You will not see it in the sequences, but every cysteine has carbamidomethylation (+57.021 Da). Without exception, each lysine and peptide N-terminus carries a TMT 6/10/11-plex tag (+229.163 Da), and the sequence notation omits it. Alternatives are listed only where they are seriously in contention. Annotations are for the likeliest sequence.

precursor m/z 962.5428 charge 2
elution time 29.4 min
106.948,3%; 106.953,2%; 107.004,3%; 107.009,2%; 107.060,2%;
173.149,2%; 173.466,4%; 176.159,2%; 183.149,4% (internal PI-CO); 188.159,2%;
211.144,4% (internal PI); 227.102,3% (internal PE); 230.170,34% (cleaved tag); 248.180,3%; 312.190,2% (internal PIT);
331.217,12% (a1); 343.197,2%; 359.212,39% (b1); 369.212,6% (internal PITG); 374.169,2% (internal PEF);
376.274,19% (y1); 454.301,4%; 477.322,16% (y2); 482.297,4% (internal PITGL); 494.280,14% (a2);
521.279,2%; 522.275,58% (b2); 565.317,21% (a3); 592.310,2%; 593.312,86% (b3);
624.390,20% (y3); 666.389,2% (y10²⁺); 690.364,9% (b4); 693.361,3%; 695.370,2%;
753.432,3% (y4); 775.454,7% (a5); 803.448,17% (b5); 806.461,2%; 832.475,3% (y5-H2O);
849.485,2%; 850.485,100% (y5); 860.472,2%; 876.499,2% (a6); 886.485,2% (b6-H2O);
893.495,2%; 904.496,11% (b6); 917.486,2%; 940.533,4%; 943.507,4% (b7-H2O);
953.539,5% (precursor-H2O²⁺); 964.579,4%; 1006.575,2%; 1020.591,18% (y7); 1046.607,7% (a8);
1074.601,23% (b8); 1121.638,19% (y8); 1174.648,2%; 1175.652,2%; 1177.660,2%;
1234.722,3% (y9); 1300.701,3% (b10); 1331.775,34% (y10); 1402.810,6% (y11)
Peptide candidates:
1) EYAPITGLPEFTK	secure
Molecular formula: C85[13C]8H144N16[15N]2O25
Calculated monoisotopic mass: 1923.0759 Da
Intensity explained: 91%
Bonds covered: 11 of 12
Protein: Aspartate aminotransferase (CTHT_0000600, G0RYU4)
Precursor neutral mass: 1923.071 Da

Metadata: Taxon: Thermochaetoides thermophila. Peptides were generated by digestion with trypsin. How were the spectra acquired? On Q Exactive Plus, using HCD.